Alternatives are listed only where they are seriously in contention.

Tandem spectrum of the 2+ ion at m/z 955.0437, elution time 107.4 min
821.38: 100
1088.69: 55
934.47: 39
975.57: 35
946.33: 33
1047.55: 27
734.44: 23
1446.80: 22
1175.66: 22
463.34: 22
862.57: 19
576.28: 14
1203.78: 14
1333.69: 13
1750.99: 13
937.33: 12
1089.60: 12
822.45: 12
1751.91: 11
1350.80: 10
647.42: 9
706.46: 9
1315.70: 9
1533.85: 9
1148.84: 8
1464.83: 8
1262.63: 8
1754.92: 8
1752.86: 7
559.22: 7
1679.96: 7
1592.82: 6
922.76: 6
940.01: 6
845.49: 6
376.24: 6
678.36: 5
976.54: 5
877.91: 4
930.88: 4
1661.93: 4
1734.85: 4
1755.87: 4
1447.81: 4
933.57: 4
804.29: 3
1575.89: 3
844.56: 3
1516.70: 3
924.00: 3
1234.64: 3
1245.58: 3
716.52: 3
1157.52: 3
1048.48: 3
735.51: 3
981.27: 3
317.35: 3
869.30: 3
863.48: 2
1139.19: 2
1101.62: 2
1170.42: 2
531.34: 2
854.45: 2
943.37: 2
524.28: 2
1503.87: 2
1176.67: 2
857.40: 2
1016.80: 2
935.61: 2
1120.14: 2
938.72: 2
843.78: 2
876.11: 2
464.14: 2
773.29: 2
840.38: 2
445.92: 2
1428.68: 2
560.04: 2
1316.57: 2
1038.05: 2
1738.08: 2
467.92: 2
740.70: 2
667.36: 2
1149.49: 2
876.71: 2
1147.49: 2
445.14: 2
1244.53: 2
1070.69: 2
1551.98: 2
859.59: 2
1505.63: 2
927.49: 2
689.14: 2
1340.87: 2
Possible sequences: {"[+229.1629]-SQNFDILQSAISK[+229.1629]": 0.99}
Monoisotopic mass: 1908.0722 Da
Intensity explained: 77%
Cleavages seen: 12 of 12
Source protein: Testis-expressed protein 10 (TEX10, Q9NXF1)
Protein positions: 747-759
Observed mass: 1908.073 Da
Residues the ladder does not order: none
Assignments:
  376.24 y1
  463.34 y2
  576.28 y3
  647.42 y4
  734.44 y5
  862.57 y6
  975.57 y7
  1088.69 y8
  1203.78 y9
  1350.80 y10
  1464.83 y11
  1592.82 y12
  317.35 b1
  559.22 b3
  706.46 b4
  821.38 b5
  934.47 b6
  1047.55 b7
  1175.66 b8
  1262.63 b9
  1333.69 b10
  1446.80 b11
  1533.85 b12
  716.52 y5-H2O
  844.56 y6-H2O
  845.49 y6-NH3
  1070.69 y8-H2O
  1575.89 y12-NH3
  804.29 b5-NH3
  1157.52 b8-H2O
  1245.58 b9-NH3
  1315.70 b10-H2O
  1516.70 b12-NH3
  531.34 a3
  678.36 a4
  1234.64 a9
  946.33 prec-H2O++
  560.04 b3 iso1
  735.51 y5 iso1
  822.45 b5 iso1
  863.48 y6 iso1
  935.61 b6 iso1
  976.54 y7 iso1
  1048.48 b7 iso1
  1089.60 y8 iso1
  1176.67 b8 iso1

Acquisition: Source species: Homo sapiens. Experimental condition: fraction: 18. Proteins were proteolysed with trypsin. Fragmentation by CID; spectra measured on Orbitrap Fusion Lumos. Low-resolution MS/MS; allow 0.5 m/z on fragment masses.